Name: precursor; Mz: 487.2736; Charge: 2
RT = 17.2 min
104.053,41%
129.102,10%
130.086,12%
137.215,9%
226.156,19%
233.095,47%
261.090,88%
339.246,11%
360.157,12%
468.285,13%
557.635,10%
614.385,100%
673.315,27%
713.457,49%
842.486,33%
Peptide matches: {"MEVPKLEK": "75%"}
Observed mass: 972.533 Da
Annotated peaks:
104.053,41% (immonium M)
129.102,10% (y1-H2O)
130.086,12% (y1-NH3)
137.215,9% (?)
226.156,19% (int. PK)
233.095,47% (a2)
261.090,88% (b2)
339.246,11% (?)
360.157,12% (b3)
468.285,13% (?)
557.635,10% (?)
614.385,100% (y5)
673.315,27% (?)
713.457,49% (y6)
842.486,33% (y7)

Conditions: Sample source (organism): Eubacterium maltosivorans. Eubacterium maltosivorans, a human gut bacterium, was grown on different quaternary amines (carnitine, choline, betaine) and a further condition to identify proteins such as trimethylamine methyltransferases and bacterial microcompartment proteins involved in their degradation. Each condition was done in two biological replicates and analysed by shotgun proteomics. Experimental condition: material: cells; medium: basal medium with 2.5 g/L peptone and 2.5 g/L yeast extract; time: late exponential phase. Proteins were cut into peptides with trypsin. MS instrument: Orbitrap Exploris 480 | fragmentation: HCD.